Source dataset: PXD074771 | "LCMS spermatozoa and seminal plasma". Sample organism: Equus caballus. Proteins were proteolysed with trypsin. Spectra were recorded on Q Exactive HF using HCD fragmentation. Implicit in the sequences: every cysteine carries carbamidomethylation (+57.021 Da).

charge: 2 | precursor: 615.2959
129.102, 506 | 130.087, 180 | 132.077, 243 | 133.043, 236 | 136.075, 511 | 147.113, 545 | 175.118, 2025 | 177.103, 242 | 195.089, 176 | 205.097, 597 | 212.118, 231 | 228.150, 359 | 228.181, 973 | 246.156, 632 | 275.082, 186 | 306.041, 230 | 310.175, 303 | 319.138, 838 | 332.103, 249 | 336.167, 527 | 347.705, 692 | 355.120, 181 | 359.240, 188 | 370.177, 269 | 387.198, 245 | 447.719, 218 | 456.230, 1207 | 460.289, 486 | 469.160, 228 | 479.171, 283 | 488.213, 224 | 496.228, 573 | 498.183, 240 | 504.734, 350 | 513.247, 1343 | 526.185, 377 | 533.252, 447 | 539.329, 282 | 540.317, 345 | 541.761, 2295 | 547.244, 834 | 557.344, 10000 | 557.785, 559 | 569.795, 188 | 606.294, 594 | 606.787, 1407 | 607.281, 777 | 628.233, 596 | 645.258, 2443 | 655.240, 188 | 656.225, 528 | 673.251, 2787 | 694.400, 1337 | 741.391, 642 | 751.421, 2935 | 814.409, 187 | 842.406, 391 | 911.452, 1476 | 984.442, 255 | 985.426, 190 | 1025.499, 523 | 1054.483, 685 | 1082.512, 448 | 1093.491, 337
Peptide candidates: {"FGNCGHPTLAR": "99%"}
Molecular formula: C52H80N18O15S | Calculated monoisotopic mass: 1228.5771 Da | Precursor mass error: +0.1 ppm | Intensity explained: 77% | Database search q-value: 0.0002 | From protein: Disintegrin and metalloproteinase domain-containing protein 1a-like (LOC100057504, F7D753) | Residues: 574-584 | Species: Equus caballus | Precursor neutral mass: 1228.577 Da | Stretches of unproven order: none
Peaks accounted for:
129.102, 506 "unknown" | 130.087, 180 "unknown" | 132.077, 243 "unknown" | 133.043, 236 "imm C(cam)" | 136.075, 511 "unknown" | 147.113, 545 "unknown" | 175.118, 2025 "y1" | 177.103, 242 "a2" | 195.089, 176 "internal GH" | 205.097, 597 "b2" | 212.118, 231 "unknown" | 228.150, 359 "unknown" | 228.181, 973 "unknown" | 246.156, 632 "y2" | 275.082, 186 "internal NC" | 306.041, 230 "unknown" | 310.175, 303 "unknown" | 319.138, 838 "b3" | 332.103, 249 "internal GNC" | 336.167, 527 "internal HPT" | 347.705, 692 "y6^2+" | 355.120, 181 "internal CGH" | 359.240, 188 "y3" | 370.177, 269 "unknown" | 387.198, 245 "unknown" | 447.719, 218 "y8-NH3^2+" | 456.230, 1207 "y8^2+" | 460.289, 486 "y4" | 469.160, 228 "internal NCGH" | 479.171, 283 "b4" | 488.213, 224 "unknown" | 496.228, 573 "unknown" | 498.183, 240 "unknown" | 504.734, 350 "y9-NH3^2+" | 513.247, 1343 "y9^2+" | 526.185, 377 "unknown" | 533.252, 447 "y10-NH3^2+" | 539.329, 282 "y5-H2O" | 540.317, 345 "y5-NH3" | 541.761, 2295 "y10^2+" | 547.244, 834 "unknown" | 557.344, 10000 "y5" | 557.785, 559 "unknown" | 569.795, 188 "unknown" | 606.294, 594 "precursor-H2O^2+" | 606.787, 1407 "precursor-NH3^2+" | 607.281, 777 "unknown" | 628.233, 596 "unknown" | 645.258, 2443 "a6" | 655.240, 188 "b6-H2O" | 656.225, 528 "b6-NH3" | 673.251, 2787 "b6" | 694.400, 1337 "y6" | 741.391, 642 "unknown" | 751.421, 2935 "y7" | 814.409, 187 "unknown" | 842.406, 391 "unknown" | 911.452, 1476 "y8" | 984.442, 255 "b9" | 985.426, 190 "unknown" | 1025.499, 523 "y9" | 1054.483, 685 "unknown" | 1082.512, 448 "y10" | 1093.491, 337 "unknown"